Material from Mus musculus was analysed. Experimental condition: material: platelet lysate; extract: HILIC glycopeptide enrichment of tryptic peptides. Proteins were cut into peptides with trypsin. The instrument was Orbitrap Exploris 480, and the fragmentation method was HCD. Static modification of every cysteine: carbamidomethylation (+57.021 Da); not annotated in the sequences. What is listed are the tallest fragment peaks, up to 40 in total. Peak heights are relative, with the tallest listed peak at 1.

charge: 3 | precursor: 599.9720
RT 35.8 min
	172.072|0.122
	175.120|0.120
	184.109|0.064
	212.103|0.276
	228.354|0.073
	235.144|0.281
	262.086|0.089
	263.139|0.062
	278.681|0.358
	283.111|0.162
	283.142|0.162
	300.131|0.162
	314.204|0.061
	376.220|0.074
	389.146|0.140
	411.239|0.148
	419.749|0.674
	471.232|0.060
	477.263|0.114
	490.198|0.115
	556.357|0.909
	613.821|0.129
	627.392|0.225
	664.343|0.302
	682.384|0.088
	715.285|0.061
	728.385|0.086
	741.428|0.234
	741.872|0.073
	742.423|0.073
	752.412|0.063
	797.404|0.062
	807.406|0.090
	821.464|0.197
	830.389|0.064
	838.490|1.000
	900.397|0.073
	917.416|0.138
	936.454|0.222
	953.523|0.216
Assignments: 838.490 [y(8)] | 556.357 [y(5)] | 419.749 [y(8) 2+] | 278.681 [y(5) 2+] | 664.343 [y(12) 2+] | 212.103 [internal-PN] | 627.392 [y(6)] | 953.523 [y(9)] | 821.464 [y(8)-NH3] | 300.131 [b(3)] | 283.142 [internal-PNA] | 411.239 [y(8)-NH3 2+] | 613.821 [y(11) 2+] | 172.072 [b(2)] | 175.120 [y(1)] | 490.198 [internal-TCLD] | 477.263 [y(9) 2+] | 262.086 [internal-TC] | 184.109 [internal-PN-CO] | 314.204 [y(6) 2+] | 715.285 [b(6)-NH3] | 471.232 [b(4)]
Peptide call: NGQK(carb)TCLDPNAPGVKR (prob. 85%); else (carb)-NGQKTCLDPNAPGVKR (prob. 5%)
Same sequence; the site is what is uncertain.
Mods: carbamylation on K4 | Precursor mass error: -0.6 ppm | Explained intensity: 73% | Cleavages seen: 9 of 15 | Protein match: Chemokine subfamily B Cys-X-Cys (Ppbp, Q9EQI5) | Taxon: Mus musculus | Precursor neutral mass: 1796.894 Da